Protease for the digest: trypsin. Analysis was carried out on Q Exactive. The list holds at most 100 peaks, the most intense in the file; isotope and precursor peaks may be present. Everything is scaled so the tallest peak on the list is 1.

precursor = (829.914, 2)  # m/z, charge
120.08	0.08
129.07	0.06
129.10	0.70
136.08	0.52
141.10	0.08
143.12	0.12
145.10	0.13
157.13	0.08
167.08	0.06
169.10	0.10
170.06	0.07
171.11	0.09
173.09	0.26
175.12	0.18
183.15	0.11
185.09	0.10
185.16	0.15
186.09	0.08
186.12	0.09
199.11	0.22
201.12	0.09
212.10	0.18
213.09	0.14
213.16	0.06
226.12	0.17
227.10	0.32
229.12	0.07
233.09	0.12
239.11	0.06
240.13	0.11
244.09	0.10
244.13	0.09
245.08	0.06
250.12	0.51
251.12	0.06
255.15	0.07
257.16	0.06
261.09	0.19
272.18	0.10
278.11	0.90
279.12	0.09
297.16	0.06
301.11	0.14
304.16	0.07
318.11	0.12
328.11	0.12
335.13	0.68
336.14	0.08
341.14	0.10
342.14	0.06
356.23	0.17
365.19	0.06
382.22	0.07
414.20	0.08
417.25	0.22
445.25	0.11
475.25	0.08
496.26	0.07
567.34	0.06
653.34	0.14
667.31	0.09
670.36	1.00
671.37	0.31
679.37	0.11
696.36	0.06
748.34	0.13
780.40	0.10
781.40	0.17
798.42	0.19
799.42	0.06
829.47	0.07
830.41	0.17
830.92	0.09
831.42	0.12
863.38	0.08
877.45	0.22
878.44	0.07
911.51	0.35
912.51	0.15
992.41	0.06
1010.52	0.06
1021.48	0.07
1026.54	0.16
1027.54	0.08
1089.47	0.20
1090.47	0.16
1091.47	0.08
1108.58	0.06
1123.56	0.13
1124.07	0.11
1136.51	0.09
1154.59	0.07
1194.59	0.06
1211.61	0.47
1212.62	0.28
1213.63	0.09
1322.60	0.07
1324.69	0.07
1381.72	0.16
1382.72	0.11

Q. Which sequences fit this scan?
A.
1. NYGIGQDIQPQRNVG [0.99]

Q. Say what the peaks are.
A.
  445.25 y4
  670.36 y6
  798.42 y7
  911.51 y8
  1026.54 y9
  1154.59 y10
  1211.61 y11
  1324.69 y12
  1381.72 y13
  278.11 b2
  335.13 b3
  653.34 y6-NH3
  781.40 y7-NH3
  1194.59 y11-NH3
  261.09 b2-NH3
  318.11 b3-NH3
  250.12 a2
  143.12 internal-GI-CO
  171.11 internal-GI
  186.09 internal-GQ
  201.12 internal-DI-CO
  226.12 internal-QP
  229.12 internal-DI
  244.09 internal-QD
  301.11 internal-GQD
  382.22 internal-PQR
  414.20 internal-IGQD
  496.26 internal-PQRN
  136.08 imm. Y
  251.12 a2 13C
  279.12 b2 13C
  336.14 b3 13C
  671.37 y6 13C
  912.51 y8 13C
  1027.54 y9 13C
  1212.62 y11 13C
  1213.63 y11 13C2
  1382.72 y13 13C

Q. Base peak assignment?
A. At m/z 670.36: y6, corresponding to the last 6 residues (PQRNVG), charge 1+.

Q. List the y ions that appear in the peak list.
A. y4, y6, y7, y8, y9, y10, y11, y12 and y13.

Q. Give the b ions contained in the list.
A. b2 and b3.